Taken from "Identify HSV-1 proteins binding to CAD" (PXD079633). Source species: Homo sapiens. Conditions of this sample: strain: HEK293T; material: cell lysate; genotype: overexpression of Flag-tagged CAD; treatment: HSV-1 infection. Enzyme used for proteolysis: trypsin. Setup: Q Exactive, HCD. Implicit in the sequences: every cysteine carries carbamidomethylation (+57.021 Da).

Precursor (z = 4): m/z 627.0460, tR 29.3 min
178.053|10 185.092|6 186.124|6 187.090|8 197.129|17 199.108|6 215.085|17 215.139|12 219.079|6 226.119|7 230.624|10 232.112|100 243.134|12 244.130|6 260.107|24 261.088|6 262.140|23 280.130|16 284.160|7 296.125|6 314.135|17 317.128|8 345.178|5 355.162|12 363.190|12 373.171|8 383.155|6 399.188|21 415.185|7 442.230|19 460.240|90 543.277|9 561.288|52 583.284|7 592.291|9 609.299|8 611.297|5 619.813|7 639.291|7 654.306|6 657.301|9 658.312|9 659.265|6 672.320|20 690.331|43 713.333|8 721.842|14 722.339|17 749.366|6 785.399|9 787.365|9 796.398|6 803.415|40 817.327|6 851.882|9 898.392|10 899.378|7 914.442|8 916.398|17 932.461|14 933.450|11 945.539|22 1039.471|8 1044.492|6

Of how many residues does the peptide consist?
Peptide length = 22 residues.

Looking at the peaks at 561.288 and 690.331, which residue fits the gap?
Delta = 129.043; match: glutamate (E) (residue mass 129.043).

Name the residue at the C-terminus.
Lysine, K.

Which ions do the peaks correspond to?
262.140 (y2 +DK), 363.190 (y3 +T), 460.240 (y4 +P), 230.624 (y4++), 561.288 (y5 +T), 690.331 (y6 +E), 803.415 (y7 +L), 932.461 (y8 +E), 749.366 (y20+++), 260.107 (b2 +CV), 317.128 (b3 +G), 817.327 (b7), 916.398 (b8 +V), 1044.492 (b9 +K), 721.842 (b13++), 787.365 (b14++ +M), 851.882 (b15++ +E), 244.130 (y2-H2O), 345.178 (y3-H2O), 442.230 (y4-H2O), 543.277 (y5-H2O), 672.320 (y6-H2O), 785.399 (y7-H2O), 914.442 (y8-H2O), 722.339 (y13-H2O++), 898.392 (b8-H2O), 713.333 (b13-NH3++), 232.112 (a2), 197.129 (int. PV), 199.108 (int. TP), 215.139 (int. EL-CO), 243.134 (int. EL), 261.088 (int. ME), 284.160 (int. PVS), 296.125 (int. PTD-H2O), 314.135 (int. PTD), 399.188 (int. PVSD), 415.185 (int. TPTD)

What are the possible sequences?
CVGFDHTVKPVSDMELETPTDK (prob. 99%)